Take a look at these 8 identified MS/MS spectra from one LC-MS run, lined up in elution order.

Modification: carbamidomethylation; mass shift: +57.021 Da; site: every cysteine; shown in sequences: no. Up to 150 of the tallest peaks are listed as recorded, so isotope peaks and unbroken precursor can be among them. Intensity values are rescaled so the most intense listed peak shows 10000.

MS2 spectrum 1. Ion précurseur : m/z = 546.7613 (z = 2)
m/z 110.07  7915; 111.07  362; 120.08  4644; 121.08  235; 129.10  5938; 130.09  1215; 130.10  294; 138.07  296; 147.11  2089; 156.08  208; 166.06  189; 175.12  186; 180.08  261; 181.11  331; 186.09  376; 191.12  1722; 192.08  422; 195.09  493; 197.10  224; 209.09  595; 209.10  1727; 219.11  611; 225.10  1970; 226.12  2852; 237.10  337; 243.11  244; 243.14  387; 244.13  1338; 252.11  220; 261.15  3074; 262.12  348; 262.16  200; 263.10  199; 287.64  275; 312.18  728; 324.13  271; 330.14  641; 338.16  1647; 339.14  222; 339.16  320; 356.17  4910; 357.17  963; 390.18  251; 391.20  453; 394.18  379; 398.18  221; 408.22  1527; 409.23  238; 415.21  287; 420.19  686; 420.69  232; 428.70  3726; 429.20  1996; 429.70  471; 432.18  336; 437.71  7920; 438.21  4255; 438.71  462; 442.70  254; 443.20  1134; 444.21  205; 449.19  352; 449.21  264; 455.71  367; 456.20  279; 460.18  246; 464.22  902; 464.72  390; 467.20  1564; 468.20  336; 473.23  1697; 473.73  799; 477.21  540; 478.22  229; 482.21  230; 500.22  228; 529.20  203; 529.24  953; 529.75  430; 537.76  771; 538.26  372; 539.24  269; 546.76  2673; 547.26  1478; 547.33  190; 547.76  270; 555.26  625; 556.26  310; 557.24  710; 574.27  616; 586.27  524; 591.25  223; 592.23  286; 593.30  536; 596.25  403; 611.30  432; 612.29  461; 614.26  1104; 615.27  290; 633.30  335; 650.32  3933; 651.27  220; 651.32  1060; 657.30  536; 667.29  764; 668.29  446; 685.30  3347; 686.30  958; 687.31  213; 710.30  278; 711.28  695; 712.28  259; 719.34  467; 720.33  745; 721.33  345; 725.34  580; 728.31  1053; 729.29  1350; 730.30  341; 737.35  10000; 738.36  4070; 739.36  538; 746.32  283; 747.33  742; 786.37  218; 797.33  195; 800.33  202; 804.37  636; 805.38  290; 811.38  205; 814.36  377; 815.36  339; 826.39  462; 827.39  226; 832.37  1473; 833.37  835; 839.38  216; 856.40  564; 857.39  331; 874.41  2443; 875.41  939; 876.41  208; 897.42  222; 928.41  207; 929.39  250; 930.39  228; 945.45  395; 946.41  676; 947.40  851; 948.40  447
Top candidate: FAHSGGQFNK
Conf.: 0.99
Molecular formula: C49H69N15O14 | Mass error: -6.2 ppm | Backbone bonds with an ion: 9 of 9 | Protein's organism: Flavobacterium johnsoniae | Order not shown by the fragments: none
Identified fragments:
737.35,y7
437.71,y8 2+
110.07,immonium H
129.10,y1-H2O
356.17,b3
120.08,immonium F
438.21,y8 2+ M+1
738.36,y7 M+1
650.32,y6
428.70,y8-H2O 2+
685.30,b7
261.15,y2
546.76,parent 2+
874.41,y8
147.11,y1
429.20,y8-H2O 2+ M+1
225.10,int(HS)
209.10,int(AH)
191.12,a2
473.23,y9 2+
338.16,b3-H2O
408.22,y3
547.26,parent 2+ M+1
832.37,b8
244.13,y2-NH3
130.09,y1-NH3
443.20,b4
651.32,y6 M+1
357.17,b3 M+1
686.30,b7 M+1
529.24,a6
875.41,y8 M+1
464.22,y9-H2O 2+
833.37,b8 M+1
473.73,y9 2+ M+1
537.76,parent-H2O 2+
667.29,b7-H2O
720.33,y7-NH3
557.24,b6
946.41,b9
330.14,int(SGGQ)
804.37,a8
219.11,b2
856.40,y8-H2O
739.36,y7 M+2
593.30,y5
657.30,a7
429.70,y8-H2O 2+ M+2
719.34,y7-H2O
438.71,y8 2+ M+2
391.20,y3-NH3
668.29,b7-H2O M+1
945.45,y9
464.72,y9-H2O 2+ M+1
243.14,y2-H2O
814.36,b8-H2O
186.09,int(GQ)
538.26,parent-H2O 2+ M+1
111.07,immonium H M+1
262.12,int(FN)
721.33,y7-NH3 M+1
815.36,b8-H2O M+1
633.30,y6-NH3
181.11,int(AH-CO)
339.16,b3-H2O M+1
130.10,y1-H2O M+1
805.38,a8 M+1
415.21,a4
547.76,parent 2+ M+2
539.24,b6-H2O
390.18,int(QFN)
929.39,b9-NH3
243.11,int(GGQ)
409.23,y3 M+1
121.08,immonium F M+1
482.21,b5-H2O
500.22,b5
930.39,b9-NH3 M+1
197.10,int(HS-CO)
339.14,int(HSGG)
687.31,b7 M+2
876.41,y8 M+2
928.41,b9-H2O
444.21,b4 M+1
262.16,y2 M+1

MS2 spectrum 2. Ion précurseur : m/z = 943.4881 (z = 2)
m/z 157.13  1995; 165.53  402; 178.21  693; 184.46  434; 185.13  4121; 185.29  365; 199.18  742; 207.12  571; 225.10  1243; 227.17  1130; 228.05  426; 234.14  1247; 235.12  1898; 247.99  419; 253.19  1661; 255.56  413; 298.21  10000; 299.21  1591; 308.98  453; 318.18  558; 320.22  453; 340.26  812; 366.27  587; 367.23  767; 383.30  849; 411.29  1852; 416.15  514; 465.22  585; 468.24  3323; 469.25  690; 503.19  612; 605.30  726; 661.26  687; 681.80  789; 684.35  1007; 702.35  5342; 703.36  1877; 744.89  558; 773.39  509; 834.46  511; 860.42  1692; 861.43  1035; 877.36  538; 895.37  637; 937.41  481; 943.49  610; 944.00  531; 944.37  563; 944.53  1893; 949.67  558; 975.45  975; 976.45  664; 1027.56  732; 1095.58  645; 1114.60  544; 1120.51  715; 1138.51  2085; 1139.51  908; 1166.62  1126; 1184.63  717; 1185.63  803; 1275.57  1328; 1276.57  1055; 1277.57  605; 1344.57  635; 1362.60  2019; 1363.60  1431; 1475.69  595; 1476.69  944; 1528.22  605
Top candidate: ALLLLSHYDSAPHSFSK
Conf.: 0.99
Molecular formula: C87H132N22O25 | Mass error: -6.2 ppm | Backbone bonds with an ion: 13 of 16 | Protein's organism: Flavobacterium johnsoniae | Order not shown by the fragments: A1-L2, S14-F15, S16-K17
Identified fragments:
298.21,b3
702.35,y6
185.13,b2
468.24,y4
1138.51,y10
1362.60,y12
157.13,a2
235.12,int(PH)
703.36,y6 M+1
411.29,b4
860.42,y8
299.21,b3 M+1
1363.60,y12 M+1
1275.57,y11
234.14,y2
225.10,int(SH)
227.17,int(LL)
1166.62,b11-H2O
1276.57,y11 M+1
861.43,y8 M+1
684.35,y6-H2O
975.45,y9
1476.69,y13 M+1
1139.51,y10 M+1
383.30,a4
340.26,int(LLL)
1185.63,b11 M+1
681.80,y12 2+
199.18,int(LL-CO)
605.30,y5
1184.63,b11
1120.51,y10-H2O
469.25,y4 M+1
1095.58,b10-H2O
503.19,int(SHYD)
943.49,parent 2+
1277.57,y11 M+2
1475.69,y13
207.12,int(PH-CO)
416.15,int(HYD)
773.39,y7

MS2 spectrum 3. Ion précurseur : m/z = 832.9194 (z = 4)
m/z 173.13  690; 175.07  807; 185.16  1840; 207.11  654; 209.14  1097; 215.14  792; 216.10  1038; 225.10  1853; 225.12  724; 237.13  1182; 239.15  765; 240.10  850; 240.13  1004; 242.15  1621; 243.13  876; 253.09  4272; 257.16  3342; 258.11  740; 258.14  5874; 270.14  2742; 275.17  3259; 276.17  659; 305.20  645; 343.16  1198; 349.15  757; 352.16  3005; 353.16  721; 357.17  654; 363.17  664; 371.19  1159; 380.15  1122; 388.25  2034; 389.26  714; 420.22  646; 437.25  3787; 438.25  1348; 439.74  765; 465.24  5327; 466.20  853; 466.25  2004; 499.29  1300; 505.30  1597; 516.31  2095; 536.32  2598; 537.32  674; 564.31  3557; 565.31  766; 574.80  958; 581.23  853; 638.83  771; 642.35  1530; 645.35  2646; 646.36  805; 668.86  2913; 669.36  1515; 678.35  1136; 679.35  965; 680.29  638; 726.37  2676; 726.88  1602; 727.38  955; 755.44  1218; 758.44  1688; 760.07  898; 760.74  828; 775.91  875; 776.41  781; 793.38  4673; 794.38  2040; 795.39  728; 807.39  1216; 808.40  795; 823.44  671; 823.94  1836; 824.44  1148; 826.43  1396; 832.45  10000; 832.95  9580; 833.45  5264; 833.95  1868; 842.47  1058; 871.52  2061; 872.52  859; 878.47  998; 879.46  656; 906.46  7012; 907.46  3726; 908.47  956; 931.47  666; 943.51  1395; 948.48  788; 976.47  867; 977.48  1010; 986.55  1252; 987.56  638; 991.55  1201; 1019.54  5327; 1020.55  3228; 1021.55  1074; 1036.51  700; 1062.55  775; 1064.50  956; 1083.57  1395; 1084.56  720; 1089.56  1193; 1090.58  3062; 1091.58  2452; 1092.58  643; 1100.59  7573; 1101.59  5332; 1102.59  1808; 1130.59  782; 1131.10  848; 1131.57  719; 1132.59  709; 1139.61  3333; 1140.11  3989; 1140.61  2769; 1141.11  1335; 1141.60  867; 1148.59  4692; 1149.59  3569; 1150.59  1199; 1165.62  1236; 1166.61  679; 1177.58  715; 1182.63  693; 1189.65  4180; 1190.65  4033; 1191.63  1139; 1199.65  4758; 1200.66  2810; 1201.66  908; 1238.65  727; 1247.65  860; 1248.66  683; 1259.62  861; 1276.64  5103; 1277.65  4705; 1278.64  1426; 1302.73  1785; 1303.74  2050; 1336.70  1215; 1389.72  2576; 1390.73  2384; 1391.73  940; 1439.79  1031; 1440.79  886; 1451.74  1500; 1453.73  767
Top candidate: SSIENASFNTPAEAKDNLHIVFTSLHGTSIK
Conf.: 0.90
Molecular formula: C146H230N40O49 | Mass error: -7.5 ppm | Backbone bonds with an ion: 11 of 30 | Protein's organism: Flavobacterium johnsoniae | Order not shown by the fragments: I3-T10, P11-L18, G27-K31
Identified fragments:
1189.65,y11
1190.65,y11 M+1
1140.11,y21 2+ M+1
1139.61,y21 2+
1090.58,y10
1140.61,y21 2+ M+2
270.14,b3-H2O
1091.58,y10 M+1
1303.74,y12 M+1
1302.73,y12
505.30,y5
642.35,y6
943.51,y9
1141.11,y21 2+ M+3
755.44,y7
842.47,y8
1439.79,y13
760.07,y21 3+
1440.79,y13 M+1
175.07,b2
1238.65,y23-NH3 2+
1092.58,y10 M+2
Probable second peptide in the scan: IVDHVNDLLEQIQK, 2+, precursor 832.45. Ions: y2 275.17, y3 388.25, b4 465.24, y4 516.31, b5 564.31, y5 645.35, b6 678.35, y6 758.44, b7 793.38, y7 871.52, b8 906.46, y8 986.55, b9 1019.54, y9 1100.59, b10 1148.59, y10 1199.65, b11 1276.64, b12 1389.72, y12 1451.74

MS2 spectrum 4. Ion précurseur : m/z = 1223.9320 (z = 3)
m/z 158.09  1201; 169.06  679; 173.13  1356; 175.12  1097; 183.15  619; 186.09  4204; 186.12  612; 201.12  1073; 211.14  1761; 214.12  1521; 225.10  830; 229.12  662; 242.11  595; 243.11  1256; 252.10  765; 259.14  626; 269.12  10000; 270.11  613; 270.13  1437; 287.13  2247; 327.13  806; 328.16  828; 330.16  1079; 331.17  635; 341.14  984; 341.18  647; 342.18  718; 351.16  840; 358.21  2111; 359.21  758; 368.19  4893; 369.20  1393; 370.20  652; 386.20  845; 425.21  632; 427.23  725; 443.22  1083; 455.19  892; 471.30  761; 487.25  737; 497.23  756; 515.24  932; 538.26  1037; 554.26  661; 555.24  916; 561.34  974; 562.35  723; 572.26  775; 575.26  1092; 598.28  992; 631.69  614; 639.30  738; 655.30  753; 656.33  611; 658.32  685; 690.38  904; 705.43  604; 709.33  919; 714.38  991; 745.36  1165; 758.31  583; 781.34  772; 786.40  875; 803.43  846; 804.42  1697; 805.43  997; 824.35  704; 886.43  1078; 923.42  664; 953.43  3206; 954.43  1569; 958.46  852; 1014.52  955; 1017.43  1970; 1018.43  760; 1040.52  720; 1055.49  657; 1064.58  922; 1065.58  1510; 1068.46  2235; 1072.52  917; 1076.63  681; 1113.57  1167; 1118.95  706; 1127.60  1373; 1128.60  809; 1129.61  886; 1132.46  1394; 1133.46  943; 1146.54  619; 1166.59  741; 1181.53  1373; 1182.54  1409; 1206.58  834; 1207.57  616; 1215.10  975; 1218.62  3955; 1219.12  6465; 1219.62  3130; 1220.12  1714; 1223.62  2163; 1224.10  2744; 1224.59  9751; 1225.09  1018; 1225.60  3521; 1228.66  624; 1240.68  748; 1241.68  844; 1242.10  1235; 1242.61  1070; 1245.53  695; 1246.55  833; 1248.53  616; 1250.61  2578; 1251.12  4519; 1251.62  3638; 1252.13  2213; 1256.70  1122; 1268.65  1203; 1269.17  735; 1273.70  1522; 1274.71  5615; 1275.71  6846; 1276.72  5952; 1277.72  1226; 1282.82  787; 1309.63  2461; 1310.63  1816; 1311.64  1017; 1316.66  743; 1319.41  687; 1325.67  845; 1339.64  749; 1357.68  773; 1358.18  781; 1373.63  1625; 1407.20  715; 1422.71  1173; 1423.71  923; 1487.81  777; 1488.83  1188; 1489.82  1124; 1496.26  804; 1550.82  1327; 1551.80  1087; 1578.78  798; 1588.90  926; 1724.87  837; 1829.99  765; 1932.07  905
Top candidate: NATVETGANVNVPLFINEGDKIKIDTASGSYM[Oxidation]ER
Conf.: 0.90
Molecular formula: C157H253N43O56S | Mass error: -6.8 ppm | Backbone bonds with an ion: 12 of 33 | Protein's organism: Flavobacterium johnsoniae | Order not shown by the fragments: N1-A2, T6-V12, P13-N17, E18-I22, T26-S28, G29-E33
Identified fragments:
269.12,b3-H2O
1219.12,y22-CH4SO 2+ M+1
368.19,b4-H2O
1251.12,y22 2+ M+1
186.09,b2
1218.62,y22-CH4SO 2+
1251.62,y22 2+ M+2
953.43,y9-CH4SO
1219.62,y22-CH4SO 2+ M+2
1250.61,y22 2+
1309.63,y12-CH4SO
287.13,b3
1068.46,y10-CH4SO
1252.13,y22 2+ M+3
358.21,int(PLF)
1017.43,y9
1310.63,y12-CH4SO M+1
1220.12,y22-CH4SO 2+ M+3
1373.63,y12
954.43,y9-CH4SO M+1
270.13,b3-H2O M+1
1182.54,y11-CH4SO M+1
1132.46,y10
369.20,b4-H2O M+1
1181.53,y11-CH4SO
243.11,int(GAN)
1242.10,y22-NH3 2+
158.09,a2
1422.71,y13-CH4SO
175.12,y1
330.16,int(TVE)
1242.61,y22-NH3 2+ M+1
1311.64,y12-CH4SO M+2
598.28,b6-H2O
714.38,int(PLFINE)
1133.46,y10 M+1
515.24,b5
1423.71,y13-CH4SO M+1
958.46,y17 2+
386.20,b4
328.16,int(NVN)
781.34,y7-CH4SO
471.30,int(PLFI)
1018.43,y9 M+1
359.21,int(PLF) M+1
497.23,b5-H2O
655.30,b7-H2O
487.25,a5
427.23,int(NVNV)
342.18,int(GANV)
1245.53,y11
169.06,b2-NH3
370.20,b4-H2O M+2
259.14,a3
270.11,b3-NH3
758.31,y6

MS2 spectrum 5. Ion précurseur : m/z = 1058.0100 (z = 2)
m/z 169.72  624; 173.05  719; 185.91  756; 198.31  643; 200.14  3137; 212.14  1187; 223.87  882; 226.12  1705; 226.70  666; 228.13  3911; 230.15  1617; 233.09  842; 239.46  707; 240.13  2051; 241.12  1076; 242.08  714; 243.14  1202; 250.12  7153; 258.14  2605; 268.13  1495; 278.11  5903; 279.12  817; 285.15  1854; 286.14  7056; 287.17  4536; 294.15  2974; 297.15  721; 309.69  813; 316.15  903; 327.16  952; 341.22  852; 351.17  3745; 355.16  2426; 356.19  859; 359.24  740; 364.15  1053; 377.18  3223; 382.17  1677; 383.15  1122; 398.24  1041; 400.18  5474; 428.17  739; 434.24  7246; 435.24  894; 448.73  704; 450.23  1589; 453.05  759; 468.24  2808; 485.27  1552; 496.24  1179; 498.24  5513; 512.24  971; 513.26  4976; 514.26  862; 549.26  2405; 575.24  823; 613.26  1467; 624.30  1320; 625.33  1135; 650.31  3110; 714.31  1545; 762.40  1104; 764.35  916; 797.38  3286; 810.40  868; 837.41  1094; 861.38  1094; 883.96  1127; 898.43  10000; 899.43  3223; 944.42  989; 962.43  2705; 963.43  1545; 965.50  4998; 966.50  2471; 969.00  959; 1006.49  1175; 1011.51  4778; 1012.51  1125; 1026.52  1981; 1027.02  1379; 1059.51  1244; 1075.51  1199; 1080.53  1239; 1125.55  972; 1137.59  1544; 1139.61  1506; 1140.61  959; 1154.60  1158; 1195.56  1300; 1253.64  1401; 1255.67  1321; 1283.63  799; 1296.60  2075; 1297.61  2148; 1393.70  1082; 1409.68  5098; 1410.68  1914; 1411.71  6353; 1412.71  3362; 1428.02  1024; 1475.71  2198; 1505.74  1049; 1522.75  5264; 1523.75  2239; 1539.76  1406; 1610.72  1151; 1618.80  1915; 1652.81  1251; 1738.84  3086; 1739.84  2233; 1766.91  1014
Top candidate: NYVSEILTDDYRLEQEK
Conf.: 0.99
Molecular formula: C92H143N23O34 | Mass error: -5.4 ppm | Backbone bonds with an ion: 7 of 16 | Protein's organism: Flavobacterium johnsoniae | Order not shown by the fragments: N1-Y2, S4-I6, Y11-K17
Identified fragments:
250.12,a2
278.11,b2
1409.68,y11
965.50,y7
377.18,b3
1738.84,y14
258.14,y2-H2O
966.50,y7 M+1
1739.84,y14 M+1
1297.61,y10 M+1
1296.60,y10
1410.68,y11 M+1
1195.56,y9
1080.53,y8
1505.74,y12-NH3
316.15,int(VSE)
575.24,b5-H2O
279.12,b2 M+1

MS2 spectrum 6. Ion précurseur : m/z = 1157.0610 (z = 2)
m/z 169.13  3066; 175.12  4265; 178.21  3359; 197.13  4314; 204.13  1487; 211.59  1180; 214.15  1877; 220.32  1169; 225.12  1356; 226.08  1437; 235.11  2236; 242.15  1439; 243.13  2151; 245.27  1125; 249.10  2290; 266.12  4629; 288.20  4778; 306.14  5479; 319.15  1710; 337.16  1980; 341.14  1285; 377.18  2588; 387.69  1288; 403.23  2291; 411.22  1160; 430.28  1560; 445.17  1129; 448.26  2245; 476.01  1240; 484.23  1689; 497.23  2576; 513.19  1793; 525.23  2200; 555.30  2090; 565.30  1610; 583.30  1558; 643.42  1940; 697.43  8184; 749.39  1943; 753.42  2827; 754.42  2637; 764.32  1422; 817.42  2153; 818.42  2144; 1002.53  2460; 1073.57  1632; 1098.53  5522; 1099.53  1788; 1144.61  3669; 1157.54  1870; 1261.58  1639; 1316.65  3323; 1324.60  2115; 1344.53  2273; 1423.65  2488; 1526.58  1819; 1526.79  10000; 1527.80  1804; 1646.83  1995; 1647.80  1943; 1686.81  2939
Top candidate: HQAFVGTSYFDAVQNTVMLGK
Conf.: 0.90
Molecular formula: C104H157N27O31S | Mass error: -8.0 ppm | Backbone bonds with an ion: 8 of 20 | Protein's organism: Flavobacterium johnsoniae | Order not shown by the fragments: H1-Q2, G6-A12, Q14-V17, M18-L19, G20-K21
Identified fragments:
266.12,b2
1423.65,b13
249.10,b2-NH3
448.26,y4
1324.60,b12
555.30,a5
337.16,b3
319.15,b3-H2O
484.23,b4
583.30,b5
204.13,y2

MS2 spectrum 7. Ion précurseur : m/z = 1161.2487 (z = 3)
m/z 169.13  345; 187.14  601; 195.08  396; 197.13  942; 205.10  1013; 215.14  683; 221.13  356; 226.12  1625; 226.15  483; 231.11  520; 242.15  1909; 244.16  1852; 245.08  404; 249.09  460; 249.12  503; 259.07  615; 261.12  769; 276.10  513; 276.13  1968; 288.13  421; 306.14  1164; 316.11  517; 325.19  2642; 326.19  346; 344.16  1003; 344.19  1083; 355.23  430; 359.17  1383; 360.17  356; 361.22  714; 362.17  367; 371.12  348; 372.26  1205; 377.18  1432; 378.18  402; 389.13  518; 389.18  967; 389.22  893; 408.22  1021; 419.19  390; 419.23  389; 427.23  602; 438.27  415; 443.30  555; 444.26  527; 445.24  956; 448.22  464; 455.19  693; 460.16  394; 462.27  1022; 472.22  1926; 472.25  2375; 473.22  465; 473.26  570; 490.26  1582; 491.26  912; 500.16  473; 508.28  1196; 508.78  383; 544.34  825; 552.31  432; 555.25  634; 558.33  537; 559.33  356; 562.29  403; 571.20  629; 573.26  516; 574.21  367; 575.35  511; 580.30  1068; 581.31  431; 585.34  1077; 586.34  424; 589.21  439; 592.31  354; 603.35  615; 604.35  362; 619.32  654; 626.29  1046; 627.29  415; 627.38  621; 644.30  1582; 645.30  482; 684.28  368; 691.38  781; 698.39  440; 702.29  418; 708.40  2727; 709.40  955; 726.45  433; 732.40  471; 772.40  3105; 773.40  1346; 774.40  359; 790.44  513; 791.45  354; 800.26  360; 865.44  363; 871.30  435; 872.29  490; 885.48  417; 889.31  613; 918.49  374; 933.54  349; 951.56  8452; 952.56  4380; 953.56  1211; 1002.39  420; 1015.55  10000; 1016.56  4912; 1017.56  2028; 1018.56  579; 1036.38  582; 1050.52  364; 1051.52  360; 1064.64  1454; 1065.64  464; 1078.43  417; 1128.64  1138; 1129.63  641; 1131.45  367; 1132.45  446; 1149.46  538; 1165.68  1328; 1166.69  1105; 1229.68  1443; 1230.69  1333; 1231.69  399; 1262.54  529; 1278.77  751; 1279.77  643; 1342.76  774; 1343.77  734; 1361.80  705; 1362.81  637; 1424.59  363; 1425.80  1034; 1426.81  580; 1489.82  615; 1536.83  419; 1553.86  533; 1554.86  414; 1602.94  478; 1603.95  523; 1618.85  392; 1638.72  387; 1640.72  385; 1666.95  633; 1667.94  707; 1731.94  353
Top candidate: LTFGALFDGQEGSDEAILQM[Oxidation]LTIPQVM[Oxidation]TAKPK
Conf.: 0.90
Molecular formula: C154H249N37O50S2 | Mass error: -8.0 ppm | Backbone bonds with an ion: 18 of 31 | Protein's organism: Flavobacterium johnsoniae | Order not shown by the fragments: L1-T2, F3-G4, F7-D8, G9-Q10, E11-A16, I17-M20, P31-K32
Identified fragments:
1015.55,y9
951.56,y9-CH4SO
1016.56,y9 M+1
952.56,y9-CH4SO M+1
325.19,int(PQV)
472.25,b5-H2O
1017.56,y9 M+2
276.13,int(FGA)
472.22,int(PQVM[Oxidation])
242.15,int(GAL)
244.16,y2
490.26,b5
644.30,int(PQVM[Oxidation]TA)
1064.64,y10-CH4SO
1229.68,y11
377.18,int(TFGA)
1230.69,y11 M+1
1165.68,y11-CH4SO
953.56,y9-CH4SO M+2
372.26,y3
508.28,y9 2+
306.14,int(TFG)
1128.64,y10
1166.69,y11-CH4SO M+1
344.19,b3-H2O
585.34,b6-H2O
1425.80,y13-CH4SO
462.27,a5
344.16,int(M[Oxidation]LT-H2O)
389.18,int(LQM[Oxidation])
197.13,b2-H2O
491.26,b5 M+1
389.22,int(FGAL)
544.34,y5
691.38,y6
1342.76,y12
1278.77,y12-CH4SO
1343.77,y12 M+1
1667.94,y15-CH4SO M+1
215.14,b2
1279.77,y12-CH4SO M+1
1129.63,y10 M+1
1666.95,y15-CH4SO
627.38,y6-CH4SO
603.35,b6
187.14,a2
1426.81,y13-CH4SO M+1
1018.56,y9 M+3
473.26,b5-H2O M+1
443.30,y4
1553.86,y14-CH4SO
389.13,int(EGSD)
316.11,int(DEA)
790.44,y7
575.35,a6
226.15,y2-H2O
645.30,int(PQVM[Oxidation]TA) M+1
732.40,b7-H2O
473.22,int(PQVM[Oxidation]) M+1
1065.64,y10-CH4SO M+1
448.22,int(M[Oxidation]TAK)
726.45,y7-CH4SO
355.23,y3-NH3
586.34,b6-H2O M+1
288.13,int(TFG-H2O)
438.27,int(IPQV)
1554.86,y14-CH4SO M+1
378.18,int(TFGA) M+1
1231.69,y11 M+2
419.19,int(VM[Oxidation]TA)
419.23,b4
1638.72,b16
508.78,y9 2+ M+1
918.49,y8
362.17,int(M[Oxidation]LT)
1050.52,b10
865.44,b8
604.35,b6 M+1
1051.52,b10 M+1
791.45,y7 M+1
326.19,int(PQV) M+1

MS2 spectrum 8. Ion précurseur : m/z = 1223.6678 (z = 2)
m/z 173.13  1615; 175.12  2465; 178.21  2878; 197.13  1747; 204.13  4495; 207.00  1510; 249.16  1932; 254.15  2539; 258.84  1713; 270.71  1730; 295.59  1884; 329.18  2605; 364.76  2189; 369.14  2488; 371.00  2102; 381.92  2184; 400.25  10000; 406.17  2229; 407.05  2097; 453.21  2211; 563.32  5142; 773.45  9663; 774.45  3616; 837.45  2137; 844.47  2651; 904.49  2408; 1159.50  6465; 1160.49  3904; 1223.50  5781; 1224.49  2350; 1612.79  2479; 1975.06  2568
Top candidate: LSQIQELGANVIYLMPIYPVGK
Conf.: 0.90
Molecular formula: C114H184N26O31S | Mass error: -5.4 ppm | Backbone bonds with an ion: 6 of 21 | Protein's organism: Flavobacterium johnsoniae | Order not shown by the fragments: L1-Q3, I4-L14, P16-I17, P19-V20, G21-K22
Identified fragments:
400.25,y4
773.45,y7
563.32,y5
204.13,y2
774.45,y7 M+1
329.18,b3
254.15,int(PVG)
904.49,y8
197.13,int(PV)
173.13,a2

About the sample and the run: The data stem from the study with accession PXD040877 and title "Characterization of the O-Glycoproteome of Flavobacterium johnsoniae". The sample originates from Flavobacterium johnsoniae UW101. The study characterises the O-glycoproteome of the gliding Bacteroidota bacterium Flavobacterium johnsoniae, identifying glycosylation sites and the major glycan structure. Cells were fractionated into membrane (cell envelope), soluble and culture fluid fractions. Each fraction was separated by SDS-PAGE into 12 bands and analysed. The sample: strain: UW101; material: soluble fraction; extract: SDS-PAGE gel bands, trypsin digest. enzyme=trypsin. Instrument for these spectra: Orbitrap Fusion Lumos.